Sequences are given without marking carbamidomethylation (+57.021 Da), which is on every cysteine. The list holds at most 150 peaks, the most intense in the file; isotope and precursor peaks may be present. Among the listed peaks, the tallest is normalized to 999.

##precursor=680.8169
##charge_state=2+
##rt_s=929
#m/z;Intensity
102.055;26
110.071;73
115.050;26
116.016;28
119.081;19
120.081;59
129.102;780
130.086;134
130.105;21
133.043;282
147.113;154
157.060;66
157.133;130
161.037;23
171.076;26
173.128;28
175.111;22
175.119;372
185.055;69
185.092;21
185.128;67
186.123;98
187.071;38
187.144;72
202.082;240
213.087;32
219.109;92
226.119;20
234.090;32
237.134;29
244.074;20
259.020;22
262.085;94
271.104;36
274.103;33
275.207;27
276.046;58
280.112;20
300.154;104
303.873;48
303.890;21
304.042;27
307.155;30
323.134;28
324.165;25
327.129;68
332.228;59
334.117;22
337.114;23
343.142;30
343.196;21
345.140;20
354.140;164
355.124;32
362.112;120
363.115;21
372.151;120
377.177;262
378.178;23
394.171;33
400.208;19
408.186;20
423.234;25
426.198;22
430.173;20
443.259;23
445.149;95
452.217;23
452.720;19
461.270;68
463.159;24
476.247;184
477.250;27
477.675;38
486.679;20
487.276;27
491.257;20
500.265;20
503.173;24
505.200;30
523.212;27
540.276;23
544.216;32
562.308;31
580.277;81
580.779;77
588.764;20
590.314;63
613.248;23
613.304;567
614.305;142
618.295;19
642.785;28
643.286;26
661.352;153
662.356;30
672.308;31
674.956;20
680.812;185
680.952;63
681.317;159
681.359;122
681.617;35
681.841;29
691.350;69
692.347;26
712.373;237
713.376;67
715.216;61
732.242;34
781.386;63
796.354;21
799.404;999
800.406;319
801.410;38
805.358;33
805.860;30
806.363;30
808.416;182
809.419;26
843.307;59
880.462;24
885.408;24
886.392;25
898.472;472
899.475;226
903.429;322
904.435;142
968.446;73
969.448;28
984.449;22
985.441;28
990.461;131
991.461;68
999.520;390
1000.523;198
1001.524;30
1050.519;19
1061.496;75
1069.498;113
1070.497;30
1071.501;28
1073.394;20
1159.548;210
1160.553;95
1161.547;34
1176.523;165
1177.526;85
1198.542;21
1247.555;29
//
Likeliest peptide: SNCTVSVHVSDR
Probability: 0.99
Calculated mass: 1359.6201 Da; Precursor mass error: -0.6 ppm; Share of listed intensity explained: 53%; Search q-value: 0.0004; Measured neutral mass: 1359.619 Da; Residues the ladder does not order: S1-N2, S10-D11
Peak assignments: 110.07 imm H, 133.04 imm C(cam), 175.12 y1, 185.06 b2-NH3, 202.08 b2, 234.09 internal-CT-CO, 237.13 internal-VH, 244.07 internal-CT-H2O, 262.09 internal-CT, 324.17 internal-SVH, 334.12 a3, 362.11 b3, 363.12 b3 M+1, 377.18 y3, 378.18 y3 M+1, 400.21 y7++, 423.23 internal-VSVH, 445.15 b4-H2O, 463.16 b4, 476.25 y4, 477.25 y4 M+1, 491.26 y9-H2O++, 500.27 y9++, 544.22 b5-H2O, 580.28 y10++, 580.78 y10++ M+1, 613.30 y5, 614.31 y5 M+1, 672.31 prec-NH3++, 680.81 prec++, 681.32 prec++ M+1, 712.37 y6, 713.38 y6 M+1, 781.39 y7-H2O, 799.40 y7, 800.41 y7 M+1, 801.41 y7 M+2, 880.46 y8-H2O, 898.47 y8, 899.48 y8 M+1, 984.45 b9, 999.52 y9, 1000.52 y9 M+1, 1001.52 y9 M+2, 1159.55 y10, 1160.55 y10 M+1, 1161.55 y10 M+2

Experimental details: Sample species: Homo sapiens. Digest: trypsin. The instrument was Q Exactive, and the fragmentation method was HCD.